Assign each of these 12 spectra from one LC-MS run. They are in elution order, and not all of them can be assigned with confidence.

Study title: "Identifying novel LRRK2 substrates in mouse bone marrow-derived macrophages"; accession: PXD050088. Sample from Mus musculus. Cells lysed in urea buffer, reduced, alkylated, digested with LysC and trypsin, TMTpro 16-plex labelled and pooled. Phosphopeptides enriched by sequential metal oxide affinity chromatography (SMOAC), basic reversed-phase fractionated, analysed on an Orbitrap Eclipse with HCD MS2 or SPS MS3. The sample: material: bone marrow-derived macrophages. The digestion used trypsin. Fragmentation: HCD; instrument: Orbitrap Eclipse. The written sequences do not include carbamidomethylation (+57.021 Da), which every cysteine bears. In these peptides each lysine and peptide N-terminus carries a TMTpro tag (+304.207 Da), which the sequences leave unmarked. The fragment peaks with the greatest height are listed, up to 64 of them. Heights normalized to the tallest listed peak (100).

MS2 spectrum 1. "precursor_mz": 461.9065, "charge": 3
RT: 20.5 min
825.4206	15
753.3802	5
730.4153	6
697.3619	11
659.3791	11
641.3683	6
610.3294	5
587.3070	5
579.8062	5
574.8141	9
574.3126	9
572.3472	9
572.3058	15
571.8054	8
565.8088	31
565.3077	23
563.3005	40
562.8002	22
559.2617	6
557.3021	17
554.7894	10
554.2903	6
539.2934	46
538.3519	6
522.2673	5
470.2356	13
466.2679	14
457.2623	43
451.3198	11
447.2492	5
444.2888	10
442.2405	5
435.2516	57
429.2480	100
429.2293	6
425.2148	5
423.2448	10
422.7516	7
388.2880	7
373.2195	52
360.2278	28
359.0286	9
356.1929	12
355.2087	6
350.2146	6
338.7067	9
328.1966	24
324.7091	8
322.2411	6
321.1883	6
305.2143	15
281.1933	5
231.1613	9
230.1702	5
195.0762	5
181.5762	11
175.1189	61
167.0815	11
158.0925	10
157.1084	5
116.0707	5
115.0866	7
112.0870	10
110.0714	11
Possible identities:
- RQSAPS(+79.97)PTR (prob. 99%)
Assignments: p-98^3 = 429.2480, y1 = 175.1189, y3 = 373.2195, y5-98 = 539.2934, b6-98^2 = 457.2623, y8-98 = 825.4206, intact tag = 305.2143, y3-17 = 356.1929, b3-17 = 659.3791, y7-98 = 697.3619, y1-17 = 158.0925, Imm-R-17 = 112.0870, b3^2 = 338.7067, b2-17 = 572.3472, b1^2 = 231.1613, b5^2 = 422.7516, b4-17 = 730.4153, y3-18 = 355.2087, y6-98 = 610.3294, y4-98 = 442.2405, y1-18 = 157.1084

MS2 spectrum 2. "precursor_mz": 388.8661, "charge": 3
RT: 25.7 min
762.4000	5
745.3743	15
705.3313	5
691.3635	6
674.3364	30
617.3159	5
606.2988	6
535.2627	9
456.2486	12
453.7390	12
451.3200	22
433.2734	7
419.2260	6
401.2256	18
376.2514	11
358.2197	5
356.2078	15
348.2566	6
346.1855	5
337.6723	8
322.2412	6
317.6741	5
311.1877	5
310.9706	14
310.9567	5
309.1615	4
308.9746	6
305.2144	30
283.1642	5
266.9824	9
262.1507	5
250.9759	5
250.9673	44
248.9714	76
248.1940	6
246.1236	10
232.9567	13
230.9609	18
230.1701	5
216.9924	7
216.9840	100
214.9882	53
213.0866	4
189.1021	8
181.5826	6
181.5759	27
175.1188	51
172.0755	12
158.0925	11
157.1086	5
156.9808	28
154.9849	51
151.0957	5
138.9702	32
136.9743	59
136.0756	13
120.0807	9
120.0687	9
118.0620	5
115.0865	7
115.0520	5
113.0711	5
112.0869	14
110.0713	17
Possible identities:
- AGS(+79.97)FSRR (prob. 90%)
Assignments: y1 = 175.1188, intact tag = 305.2144, y3-17 = 401.2256, p-98^3 = 356.2078, Imm-R-17 = 112.0869, b1 = 376.2514, y1-17 = 158.0925, Imm-F = 120.0807, b2 = 433.2734, a1 = 348.2566, y6-98 = 691.3635, y4^2 = 283.1642, y5-98^2 = 317.6741, y6-98^2 = 346.1855, y1-18 = 157.1086

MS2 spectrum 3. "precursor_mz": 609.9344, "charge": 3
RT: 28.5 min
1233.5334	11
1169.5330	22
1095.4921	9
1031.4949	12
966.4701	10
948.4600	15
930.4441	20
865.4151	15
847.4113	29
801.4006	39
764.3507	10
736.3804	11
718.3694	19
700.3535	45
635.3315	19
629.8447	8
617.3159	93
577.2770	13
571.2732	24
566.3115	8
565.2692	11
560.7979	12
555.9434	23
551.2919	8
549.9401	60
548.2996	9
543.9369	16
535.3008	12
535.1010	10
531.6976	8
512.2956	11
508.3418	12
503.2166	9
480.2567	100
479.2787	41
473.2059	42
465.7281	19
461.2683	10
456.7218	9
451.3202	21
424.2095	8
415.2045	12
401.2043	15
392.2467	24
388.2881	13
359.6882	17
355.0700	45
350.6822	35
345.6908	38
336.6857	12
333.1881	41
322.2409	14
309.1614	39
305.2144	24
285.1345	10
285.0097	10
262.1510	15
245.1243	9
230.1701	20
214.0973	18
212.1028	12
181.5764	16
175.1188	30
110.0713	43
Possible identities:
- SSSS(+79.97)TETM(+15.99)HFASR (prob. 90%)
Assignments: y4 = 480.2567, y5 = 617.3159, y6-64 = 700.3535, Imm-H = 110.0713, b2 = 479.2787, y3 = 333.1881, y7-64 = 801.4006, y5^2 = 309.1614, y1 = 175.1188, intact tag = 305.2144, b1 = 392.2467, y8-64 = 930.4441, b4-98 = 635.3315, y2 = 262.1510, p-98^3 = 577.2770, y9-64 = 1031.4949, b5-98 = 736.3804, y6 = 764.3507, b2-18 = 461.2683, b7-98 = 966.4701, y9 = 1095.4921, y2-17 = 245.1243, b3-18 = 548.2996, b3 = 566.3115

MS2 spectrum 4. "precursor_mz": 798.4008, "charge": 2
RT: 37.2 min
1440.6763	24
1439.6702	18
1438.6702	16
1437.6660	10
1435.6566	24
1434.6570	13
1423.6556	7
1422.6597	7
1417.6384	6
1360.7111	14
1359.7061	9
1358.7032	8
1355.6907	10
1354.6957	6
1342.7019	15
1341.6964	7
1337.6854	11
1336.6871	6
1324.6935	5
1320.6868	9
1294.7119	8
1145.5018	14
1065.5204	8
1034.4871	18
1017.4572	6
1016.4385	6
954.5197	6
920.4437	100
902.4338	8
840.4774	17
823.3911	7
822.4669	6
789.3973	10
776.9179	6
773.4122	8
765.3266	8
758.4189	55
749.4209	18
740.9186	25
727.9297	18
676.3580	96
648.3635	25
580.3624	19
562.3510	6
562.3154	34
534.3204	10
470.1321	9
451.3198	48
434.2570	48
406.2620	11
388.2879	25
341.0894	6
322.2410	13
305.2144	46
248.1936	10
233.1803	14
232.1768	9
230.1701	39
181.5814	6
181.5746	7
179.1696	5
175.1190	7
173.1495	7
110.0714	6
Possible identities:
- EQNPY(+79.97)EK (prob. 99%)
Assignments: y4 = 920.4437, b3 = 676.3580, b1 = 434.2570, y1 = 451.3198, intact tag = 305.2144, b2 = 562.3154, a3 = 648.3635, y2 = 580.3624, y5 = 1034.4871, a1 = 406.2620, a2 = 534.3204, p-18^2 = 789.3973, internal-PY(+79.97)E = 470.1321, y4-18 = 902.4338, b4 = 773.4122, y3 = 823.3911, internal-PY(+79.97) = 341.0894, y5-17 = 1017.4572, b5 = 1016.4385, y2-18 = 562.3510

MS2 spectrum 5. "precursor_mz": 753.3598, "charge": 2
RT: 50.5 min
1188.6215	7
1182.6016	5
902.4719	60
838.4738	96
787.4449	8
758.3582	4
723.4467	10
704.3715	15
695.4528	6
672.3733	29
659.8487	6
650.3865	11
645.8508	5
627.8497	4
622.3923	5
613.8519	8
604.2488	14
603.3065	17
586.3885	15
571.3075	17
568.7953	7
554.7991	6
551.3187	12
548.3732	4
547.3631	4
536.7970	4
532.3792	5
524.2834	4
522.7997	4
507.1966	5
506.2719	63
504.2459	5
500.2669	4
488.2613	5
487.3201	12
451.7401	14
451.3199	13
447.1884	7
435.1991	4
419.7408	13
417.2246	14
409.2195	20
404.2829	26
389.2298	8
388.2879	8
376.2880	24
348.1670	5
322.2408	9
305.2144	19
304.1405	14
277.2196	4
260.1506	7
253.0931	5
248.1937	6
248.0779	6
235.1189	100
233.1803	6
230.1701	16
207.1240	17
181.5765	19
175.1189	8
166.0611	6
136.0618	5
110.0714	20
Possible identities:
- VM(+15.99)VHDPHS(+79.97)LA (prob. 99%)
Assignments: b5-64 = 838.4738, y5-98 = 506.2719, b5 = 902.4719, b1 = 404.2829, a1 = 376.2880, Imm-H = 110.0714, y4-98 = 409.2195, intact tag = 305.2144, b8-98^2 = 603.3065, p-98^2 = 704.3715, b3-64 = 586.3885, y5 = 604.2488, b5^2 = 451.7401, b2 = 551.3187, b2-64 = 487.3201, b3 = 650.3865, b4-64 = 723.4467, b4 = 787.4449, b7^2 = 568.7953, b9-98^2 = 659.8487, y4 = 507.1966, a3 = 622.3923, b6^2 = 500.2669, y7-98 = 758.3582

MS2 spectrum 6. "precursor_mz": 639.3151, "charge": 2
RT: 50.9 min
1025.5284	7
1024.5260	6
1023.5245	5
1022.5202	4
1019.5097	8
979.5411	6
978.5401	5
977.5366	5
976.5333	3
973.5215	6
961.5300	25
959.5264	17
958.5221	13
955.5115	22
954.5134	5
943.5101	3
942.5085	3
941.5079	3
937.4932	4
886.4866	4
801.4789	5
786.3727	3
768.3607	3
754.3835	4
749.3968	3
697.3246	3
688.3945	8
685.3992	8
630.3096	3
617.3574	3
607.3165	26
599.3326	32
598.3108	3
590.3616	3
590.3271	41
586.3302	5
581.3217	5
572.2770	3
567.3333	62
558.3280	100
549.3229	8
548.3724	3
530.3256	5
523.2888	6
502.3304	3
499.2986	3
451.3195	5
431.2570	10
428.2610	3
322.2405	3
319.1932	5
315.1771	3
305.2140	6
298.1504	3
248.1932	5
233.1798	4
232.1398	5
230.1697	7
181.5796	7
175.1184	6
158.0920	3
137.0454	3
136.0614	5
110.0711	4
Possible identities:
- GS(+79.97)VSALM(+15.99)GR (prob. 99%)
Assignments: p-98^2 = 590.3271, p-64^2 = 607.3165, b2-98 = 431.2570, y7-64 = 685.3992, b5-98 = 688.3945, intact tag = 305.2140, y1 = 175.1184, y2 = 232.1398, y6-64 = 586.3302, b3-98 = 530.3256, b6-98 = 801.4789, b5-18 = 768.3607, b4-98 = 617.3574, y5-64 = 499.2986, b4-18 = 697.3246, p-18^2 = 630.3096, y1-17 = 158.0920, y3-64 = 315.1771, y7 = 749.3968, y4-64 = 428.2610, b5 = 786.3727

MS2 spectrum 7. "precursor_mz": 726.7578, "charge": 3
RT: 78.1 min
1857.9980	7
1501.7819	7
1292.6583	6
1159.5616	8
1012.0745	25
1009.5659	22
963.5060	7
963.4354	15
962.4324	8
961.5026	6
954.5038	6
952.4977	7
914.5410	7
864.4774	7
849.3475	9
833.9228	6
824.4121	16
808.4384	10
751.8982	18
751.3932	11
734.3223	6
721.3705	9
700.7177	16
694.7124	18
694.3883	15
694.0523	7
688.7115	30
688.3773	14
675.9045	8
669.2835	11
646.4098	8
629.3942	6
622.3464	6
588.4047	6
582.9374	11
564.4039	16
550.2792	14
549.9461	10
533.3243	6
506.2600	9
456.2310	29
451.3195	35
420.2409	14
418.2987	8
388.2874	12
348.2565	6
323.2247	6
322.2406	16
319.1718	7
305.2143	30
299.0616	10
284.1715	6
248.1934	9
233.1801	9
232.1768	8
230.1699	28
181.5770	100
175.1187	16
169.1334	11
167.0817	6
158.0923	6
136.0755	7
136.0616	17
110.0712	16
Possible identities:
- DIIRQPSEEEIIK (prob. 90%)
Assignments: y1 = 451.3195, intact tag = 305.2143, b10^2+i = 751.8982, y2 = 564.4039, b1 = 420.2409, b10^2 = 751.3932, b3 = 646.4098, b12^2 = 864.4774, b10 = 1501.7819, b2 = 533.3243, b8^2 = 622.3464

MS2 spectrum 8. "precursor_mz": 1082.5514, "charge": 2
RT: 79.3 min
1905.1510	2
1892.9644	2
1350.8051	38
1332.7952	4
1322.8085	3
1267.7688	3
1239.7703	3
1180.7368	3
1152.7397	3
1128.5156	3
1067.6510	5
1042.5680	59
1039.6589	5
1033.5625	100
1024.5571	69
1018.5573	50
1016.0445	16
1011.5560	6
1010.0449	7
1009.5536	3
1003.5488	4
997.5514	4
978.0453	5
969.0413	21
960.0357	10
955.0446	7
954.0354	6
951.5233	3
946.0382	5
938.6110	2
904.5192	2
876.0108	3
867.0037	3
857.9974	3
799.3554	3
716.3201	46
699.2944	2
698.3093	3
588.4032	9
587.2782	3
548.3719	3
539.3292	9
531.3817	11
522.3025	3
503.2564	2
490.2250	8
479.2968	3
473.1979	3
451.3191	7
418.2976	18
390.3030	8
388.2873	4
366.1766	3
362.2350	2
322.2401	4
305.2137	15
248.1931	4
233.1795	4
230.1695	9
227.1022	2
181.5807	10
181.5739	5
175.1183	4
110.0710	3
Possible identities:
- LLGPPRELST(+79.97)PERGEE (prob. 99%)
Assignments: p-98^2 = 1033.5625, y6 = 716.3201, b10-98 = 1350.8051, b1 = 418.2976, intact tag = 305.2137, b2 = 531.3817, b15-98^2 = 960.0357, b3 = 588.4032, y4 = 490.2250, a1 = 390.3030, b7 = 1067.6510, a7 = 1039.6589, y4-17 = 473.1979, b8 = 1180.7368, a9 = 1239.7703, a8 = 1152.7397, b13-98^2 = 867.0037, y6-18 = 698.3093, y7-98 = 799.3554, y10-98 = 1128.5156, b9 = 1267.7688, internal-PE = 227.1022, b6 = 938.6110, y6-17 = 699.2944

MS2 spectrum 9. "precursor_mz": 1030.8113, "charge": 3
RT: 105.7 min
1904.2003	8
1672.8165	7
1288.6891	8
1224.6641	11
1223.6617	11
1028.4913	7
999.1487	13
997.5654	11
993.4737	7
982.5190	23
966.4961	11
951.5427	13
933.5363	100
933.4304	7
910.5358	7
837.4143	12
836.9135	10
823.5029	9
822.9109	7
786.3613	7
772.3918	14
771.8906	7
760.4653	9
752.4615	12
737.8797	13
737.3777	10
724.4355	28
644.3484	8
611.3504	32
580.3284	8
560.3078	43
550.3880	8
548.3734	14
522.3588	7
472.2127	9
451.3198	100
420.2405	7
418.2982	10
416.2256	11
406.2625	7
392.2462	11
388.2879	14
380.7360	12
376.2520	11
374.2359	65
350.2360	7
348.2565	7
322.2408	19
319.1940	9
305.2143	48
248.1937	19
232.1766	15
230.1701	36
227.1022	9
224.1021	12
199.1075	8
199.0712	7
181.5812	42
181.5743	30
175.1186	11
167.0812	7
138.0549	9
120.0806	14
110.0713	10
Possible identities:
- LRADSIS(+79.97)EEADS(+79.97)EPESSVLCK (prob. 65%)
- LRADS(+79.97)ISEEADS(+79.97)EPESSVLCK (prob. 30%)
Assignments for the first candidate: y1 = 451.3198, intact tag = 305.2143, y2 = 611.3504, y3 = 724.4355, b11-98^2+i = 737.8797, b4^2 = 380.7360, y8+i = 1224.6641, y8 = 1223.6617, y6 = 997.5654, b1 = 418.2982, b11-98^2 = 737.3777, y4 = 823.5029, b4 = 760.4653, b9-98^2 = 644.3484, y5 = 910.5358, b11^2 = 786.3613

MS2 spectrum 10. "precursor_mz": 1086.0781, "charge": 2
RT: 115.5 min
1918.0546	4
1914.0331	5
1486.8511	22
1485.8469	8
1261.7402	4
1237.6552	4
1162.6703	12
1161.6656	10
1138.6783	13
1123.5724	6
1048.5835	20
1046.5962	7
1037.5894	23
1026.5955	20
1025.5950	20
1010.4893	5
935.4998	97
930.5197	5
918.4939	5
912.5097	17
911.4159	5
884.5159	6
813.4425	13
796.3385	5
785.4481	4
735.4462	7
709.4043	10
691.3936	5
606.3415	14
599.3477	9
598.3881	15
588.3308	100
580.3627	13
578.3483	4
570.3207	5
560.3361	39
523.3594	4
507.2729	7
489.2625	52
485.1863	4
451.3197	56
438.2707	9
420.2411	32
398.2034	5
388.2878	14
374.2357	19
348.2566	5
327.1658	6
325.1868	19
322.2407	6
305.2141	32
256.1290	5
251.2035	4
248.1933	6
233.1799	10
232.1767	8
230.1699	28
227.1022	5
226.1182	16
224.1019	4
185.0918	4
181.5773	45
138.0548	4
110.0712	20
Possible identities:
- DS(+79.97)VPQVLLPEEEK (prob. 99%)
Assignments: b3-98 = 588.3308, y5 = 935.4998, y1 = 451.3197, b2-98 = 489.2625, b1 = 420.2411, intact tag = 305.2141, b7-98+i = 1026.5955, y6 = 1048.5835, b7-98 = 1025.5950, internal-VPQ = 325.1868, b6-98 = 912.5097, internal-PQ = 226.1182, b8-98 = 1138.6783, y2 = 580.3627, b5-98 = 813.4425, y7+i = 1162.6703, y3 = 709.4043, y7 = 1161.6656, internal-PQVL = 438.2707, y10 = 1485.8469, b7 = 1123.5724, internal-PE = 227.1022, b5 = 911.4159, y3-18 = 691.3936, b6 = 1010.4893, internal-PEEE = 485.1863

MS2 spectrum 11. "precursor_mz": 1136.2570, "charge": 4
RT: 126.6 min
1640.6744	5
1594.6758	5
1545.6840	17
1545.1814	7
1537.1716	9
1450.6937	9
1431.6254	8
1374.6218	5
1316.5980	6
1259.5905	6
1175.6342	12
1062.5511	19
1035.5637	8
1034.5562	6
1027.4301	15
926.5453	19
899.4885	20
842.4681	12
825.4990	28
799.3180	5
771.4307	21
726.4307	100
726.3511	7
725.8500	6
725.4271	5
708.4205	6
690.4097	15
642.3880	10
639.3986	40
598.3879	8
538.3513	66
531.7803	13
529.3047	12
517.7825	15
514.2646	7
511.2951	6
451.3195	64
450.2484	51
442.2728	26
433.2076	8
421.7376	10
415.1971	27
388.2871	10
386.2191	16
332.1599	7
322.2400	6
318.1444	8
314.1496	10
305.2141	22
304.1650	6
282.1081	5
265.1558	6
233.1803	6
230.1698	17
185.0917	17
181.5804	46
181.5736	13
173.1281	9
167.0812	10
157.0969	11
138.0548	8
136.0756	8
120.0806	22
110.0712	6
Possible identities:
- HSLEAGYICDAES(+79.97)DLDERVSDDDLDPS(+79.97)FTVSTSK (prob. 50%)
- HSLEAGYICDAESDLDERVS(+79.97)DDDLDPS(+79.97)FTVSTSK (prob. 25%)
- HSLEAGYICDAES(+79.97)DLDERVS(+79.97)DDDLDPSFTVSTSK (prob. 25%)
Assignments for the first candidate: y4 = 726.4307, y2 = 538.3513, y1 = 451.3195, b6^2 = 450.2484, y3 = 639.3986, y5 = 825.4990, b1 = 442.2728, Imm-F = 120.0806, intact tag = 305.2141, b4 = 771.4307, b6 = 899.4885, b7 = 1062.5511, y6 = 926.5453, b4^2 = 386.2191, b7^2 = 531.7803, b8 = 1175.6342, b2 = 529.3047, b5 = 842.4681, b3 = 642.3880, b5^2 = 421.7376, b10 = 1450.6937, Imm-Y = 136.0756, a7+i = 1035.5637, b10^2+i = 726.3511, internal-LDER = 514.2646, b2^2 = 265.1558, a7 = 1034.5562, y4-18 = 708.4205, b2-18 = 511.2951, b10^2 = 725.8500, Imm-H = 110.0712, b25-17^2 = 1594.6758

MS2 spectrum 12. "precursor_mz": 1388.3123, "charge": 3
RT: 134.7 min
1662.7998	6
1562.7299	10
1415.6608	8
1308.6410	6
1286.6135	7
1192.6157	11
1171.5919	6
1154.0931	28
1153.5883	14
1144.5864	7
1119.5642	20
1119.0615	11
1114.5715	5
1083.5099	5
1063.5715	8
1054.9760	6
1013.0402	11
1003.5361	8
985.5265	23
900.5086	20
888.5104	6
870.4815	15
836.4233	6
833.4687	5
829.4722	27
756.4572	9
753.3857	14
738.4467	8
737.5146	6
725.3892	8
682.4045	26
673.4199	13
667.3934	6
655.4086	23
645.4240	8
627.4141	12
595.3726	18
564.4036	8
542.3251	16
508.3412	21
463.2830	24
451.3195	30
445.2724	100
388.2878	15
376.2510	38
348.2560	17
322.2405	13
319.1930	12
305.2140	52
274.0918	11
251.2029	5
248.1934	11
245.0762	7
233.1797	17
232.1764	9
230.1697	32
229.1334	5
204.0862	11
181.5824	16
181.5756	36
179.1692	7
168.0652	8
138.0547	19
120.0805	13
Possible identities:
- AS(+79.97)PITNDGEDEFVPS(+79.97)DGLDKDEYAFSSGK (prob. 98%)
Assignments: b2-98 = 445.2724, intact tag = 305.2140, b1 = 376.2510, y1 = 451.3195, y16-98^2+i = 1154.0931, y5 = 829.4722, y4 = 682.4045, b4-98 = 655.4086, b7-98 = 985.5265, y2 = 508.3412, y6 = 900.5086, y3 = 595.3726, a1 = 348.2560, b3-98 = 542.3251, y10^2 = 870.4815, b4 = 753.3857, y16-98^2 = 1153.5883, Imm-F = 120.0805, y8 = 1192.6157, y13^2 = 1013.0402, b12-98 = 1562.7299, b5-98 = 756.4572, a4 = 725.3892, y7 = 1063.5715, b11-98 = 1415.6608, b10-98 = 1286.6135, internal-ED = 245.0762, b5-18 = 836.4233, b9-98 = 1171.5919, b7 = 1083.5099